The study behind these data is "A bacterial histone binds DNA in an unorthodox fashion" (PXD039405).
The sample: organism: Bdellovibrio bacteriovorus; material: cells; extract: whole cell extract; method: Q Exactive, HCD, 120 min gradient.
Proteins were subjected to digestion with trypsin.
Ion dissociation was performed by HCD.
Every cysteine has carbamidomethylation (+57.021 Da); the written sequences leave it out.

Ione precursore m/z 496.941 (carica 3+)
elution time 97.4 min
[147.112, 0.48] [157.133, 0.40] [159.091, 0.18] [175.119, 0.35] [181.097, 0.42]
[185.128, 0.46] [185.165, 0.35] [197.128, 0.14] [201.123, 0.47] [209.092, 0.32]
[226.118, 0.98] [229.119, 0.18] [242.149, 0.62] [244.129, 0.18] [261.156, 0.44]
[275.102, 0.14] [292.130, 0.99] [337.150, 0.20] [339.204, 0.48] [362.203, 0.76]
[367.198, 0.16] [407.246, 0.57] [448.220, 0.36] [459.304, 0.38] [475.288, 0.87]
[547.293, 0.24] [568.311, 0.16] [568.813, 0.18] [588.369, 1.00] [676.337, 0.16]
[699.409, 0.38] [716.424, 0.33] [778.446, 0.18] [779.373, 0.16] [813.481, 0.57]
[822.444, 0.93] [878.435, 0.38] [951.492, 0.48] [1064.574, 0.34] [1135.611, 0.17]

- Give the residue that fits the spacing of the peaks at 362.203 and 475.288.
  Gap: 113.085 | Match: leucine or isoleucine (L/I) | Residue mass: 113.084

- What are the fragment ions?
  147.112 = y1+ +K | 261.156 = y2+ +N | 362.203 = y3+ +T | 475.288 = y4+ +L | 588.369 = y5+ +L | 716.424 = y6+ +Q | 813.481 = y7+ +P | 407.246 = y7++ | 292.130 = b2+ +YQ | 448.220 = b4+ +VG | 547.293 = b5+ +V | 676.337 = b6+ +E | 244.129 = y2-NH3+ | 699.409 = y6-NH3+ | 275.102 = b2-NH3+ | 201.123 = internal-VE-CO | 226.118 = internal-PQ | 229.119 = internal-VE | 242.149 = internal-QL | 339.204 = internal-PQL

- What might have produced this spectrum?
  YQVGVEPQLLTNK - 0.99

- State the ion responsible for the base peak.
  The peak at m/z 588.369 belongs to y5+, i.e. the last 5 residues (LLTNK), charge 1+.

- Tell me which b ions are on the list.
  b2, b4, b5 and b6.